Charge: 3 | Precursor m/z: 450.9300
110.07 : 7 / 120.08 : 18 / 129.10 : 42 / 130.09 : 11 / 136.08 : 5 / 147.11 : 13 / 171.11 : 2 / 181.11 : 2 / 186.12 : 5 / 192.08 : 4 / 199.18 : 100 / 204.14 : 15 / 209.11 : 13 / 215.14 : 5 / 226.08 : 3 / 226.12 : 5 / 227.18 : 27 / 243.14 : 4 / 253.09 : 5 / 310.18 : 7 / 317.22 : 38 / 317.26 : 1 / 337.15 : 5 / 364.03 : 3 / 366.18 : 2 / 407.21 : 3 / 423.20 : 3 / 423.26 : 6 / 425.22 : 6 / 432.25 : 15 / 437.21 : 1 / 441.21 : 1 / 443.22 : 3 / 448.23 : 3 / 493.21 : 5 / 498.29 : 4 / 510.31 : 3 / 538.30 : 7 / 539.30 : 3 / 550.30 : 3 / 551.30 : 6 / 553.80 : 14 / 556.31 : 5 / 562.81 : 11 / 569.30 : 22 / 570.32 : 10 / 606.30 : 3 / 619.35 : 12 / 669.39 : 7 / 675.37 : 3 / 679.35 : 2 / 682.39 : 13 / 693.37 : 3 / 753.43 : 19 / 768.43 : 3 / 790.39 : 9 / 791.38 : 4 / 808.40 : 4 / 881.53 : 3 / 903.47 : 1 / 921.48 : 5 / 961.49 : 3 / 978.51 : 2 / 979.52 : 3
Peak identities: 110.07: imm. H, 129.10: y1-H2O+, 130.09: y1-NH3+, 147.11: y1+, 171.11: int. LG, 186.12: y2-H2O+, 199.18: a2+, 204.14: y2+, 215.14: int. LE-CO, 227.18: b2+, 243.14: int. LE, 253.09: int. HD, 317.22: y3+, 366.18: int. IHD, 423.20: int. HDLG, 432.25: y4+, 437.21: int. AIHD, 443.22: int. ENKA, 498.29: y9++, 551.30: y5-H2O+, 553.80: y10-H2O++, 562.81: y10++, 569.30: y5+, 619.35: y11++, 669.39: b6+, 682.39: y6+, 753.43: y7+, 881.53: y8+
Top candidate: LLENKAIHDLGK
Match confidence: very strong
Formula: C60H103N17O18 | Calculated mass: 1349.7667 Da | Matched intensity: 71% | Bond coverage: 11 of 11 | Protein's organism: Homo sapiens

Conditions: The sample was prepared from Homo sapiens. Precursors were fragmented using HCD.